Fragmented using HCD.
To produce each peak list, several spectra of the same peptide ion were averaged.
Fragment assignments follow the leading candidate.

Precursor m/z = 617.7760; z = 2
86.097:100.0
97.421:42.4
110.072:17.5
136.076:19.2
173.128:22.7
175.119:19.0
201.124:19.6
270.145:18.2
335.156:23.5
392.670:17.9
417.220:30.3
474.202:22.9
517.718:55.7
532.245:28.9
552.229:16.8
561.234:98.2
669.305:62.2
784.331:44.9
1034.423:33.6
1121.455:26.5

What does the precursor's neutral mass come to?
A neutral mass of 1233.537 Da follows from (m/z − 1.00728) × 2.

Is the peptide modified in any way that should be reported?
Negative.

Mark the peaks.
175.119 y(1) +R, 417.220 y(3) +NQ, 532.245 y(4) +D, 669.305 y(5) +H, 335.156 y(5)^2, 784.331 y(6) +D, 392.670 y(6)^2, 474.202 y(7)^2 +Y, 1034.423 y(8) +S, 517.718 y(8)^2, 1121.455 y(9) +S, 561.234 y(9)^2, 201.124 b(2) +IS, 552.229 y(9)-H2O^2, 270.145 b(3)-H2O, 173.128 a(2), 86.097 imm L/I, 110.072 imm H, 136.076 imm Y

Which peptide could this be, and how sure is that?
- ISSYDHDNQR (confidence 0.99)

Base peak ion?
Ion: imm L/I. m/z: 86.097. Corresponds to the immonium ion of leucine or isoleucine.